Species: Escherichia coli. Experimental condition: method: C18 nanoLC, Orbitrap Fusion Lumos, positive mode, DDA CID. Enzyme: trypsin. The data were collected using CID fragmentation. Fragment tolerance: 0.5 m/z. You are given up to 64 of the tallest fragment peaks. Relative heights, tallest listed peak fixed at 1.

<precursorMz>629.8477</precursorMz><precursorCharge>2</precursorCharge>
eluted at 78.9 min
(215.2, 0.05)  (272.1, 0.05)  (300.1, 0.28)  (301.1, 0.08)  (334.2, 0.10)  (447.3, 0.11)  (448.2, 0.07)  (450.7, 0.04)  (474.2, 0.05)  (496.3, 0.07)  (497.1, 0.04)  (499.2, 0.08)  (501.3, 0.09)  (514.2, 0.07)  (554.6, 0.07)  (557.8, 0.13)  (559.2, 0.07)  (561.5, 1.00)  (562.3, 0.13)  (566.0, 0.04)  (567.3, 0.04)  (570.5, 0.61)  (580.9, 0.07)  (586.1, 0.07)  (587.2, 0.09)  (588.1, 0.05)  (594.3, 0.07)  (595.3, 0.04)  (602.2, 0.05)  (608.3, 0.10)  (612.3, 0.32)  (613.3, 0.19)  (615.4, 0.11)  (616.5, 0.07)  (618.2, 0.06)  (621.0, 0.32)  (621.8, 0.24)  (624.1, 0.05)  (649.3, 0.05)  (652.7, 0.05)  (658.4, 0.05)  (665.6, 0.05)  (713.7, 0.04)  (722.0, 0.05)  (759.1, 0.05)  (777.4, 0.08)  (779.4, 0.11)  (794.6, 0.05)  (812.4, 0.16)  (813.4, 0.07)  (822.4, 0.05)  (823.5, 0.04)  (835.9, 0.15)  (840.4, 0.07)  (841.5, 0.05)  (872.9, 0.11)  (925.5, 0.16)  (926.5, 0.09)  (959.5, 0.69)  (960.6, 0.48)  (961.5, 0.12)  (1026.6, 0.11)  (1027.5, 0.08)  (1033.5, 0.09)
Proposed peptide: DAIPTQSVLTIT, 0.75 / another sequence or form, 0.25
Marked peaks:
(215.2, 0.05)[y2-H2O]  (272.1, 0.05)[a3]  (300.1, 0.28)[b3]  (301.1, 0.08)[unknown]  (334.2, 0.10)[y3]  (447.3, 0.11)[y4]  (448.2, 0.07)[unknown]  (450.7, 0.04)[unknown]  (474.2, 0.05)[unknown]  (496.3, 0.07)[unknown]  (497.1, 0.04)[unknown]  (499.2, 0.08)[unknown]  (501.3, 0.09)[unknown]  (514.2, 0.07)[unknown]  (554.6, 0.07)[unknown]  (557.8, 0.13)[unknown]  (559.2, 0.07)[unknown]  (561.5, 1.00)[unknown]  (562.3, 0.13)[unknown]  (566.0, 0.04)[unknown]  (567.3, 0.04)[unknown]  (570.5, 0.61)[unknown]  (580.9, 0.07)[unknown]  (586.1, 0.07)[unknown]  (587.2, 0.09)[unknown]  (588.1, 0.05)[unknown]  (594.3, 0.07)[unknown]  (595.3, 0.04)[unknown]  (602.2, 0.05)[unknown]  (608.3, 0.10)[b6-H2O]  (612.3, 0.32)[unknown]  (613.3, 0.19)[unknown]  (615.4, 0.11)[y6-H2O]  (616.5, 0.07)[unknown]  (618.2, 0.06)[unknown]  (621.0, 0.32)[precursor-H2O²⁺]  (621.8, 0.24)[unknown]  (624.1, 0.05)[unknown]  (649.3, 0.05)[unknown]  (652.7, 0.05)[unknown]  (658.4, 0.05)[unknown]  (665.6, 0.05)[unknown]  (713.7, 0.04)[unknown]  (722.0, 0.05)[unknown]  (759.1, 0.05)[unknown]  (777.4, 0.08)[unknown]  (779.4, 0.11)[unknown]  (794.6, 0.05)[unknown]  (812.4, 0.16)[b8]  (813.4, 0.07)[b8 iso1]  (822.4, 0.05)[unknown]  (823.5, 0.04)[unknown]  (835.9, 0.15)[unknown]  (840.4, 0.07)[unknown]  (841.5, 0.05)[unknown]  (872.9, 0.11)[unknown]  (925.5, 0.16)[b9]  (926.5, 0.09)[b9 iso1]  (959.5, 0.69)[y9]  (960.6, 0.48)[y9 iso1]  (961.5, 0.12)[unknown]  (1026.6, 0.11)[b10]  (1027.5, 0.08)[b10 iso1]  (1033.5, 0.09)[unknown]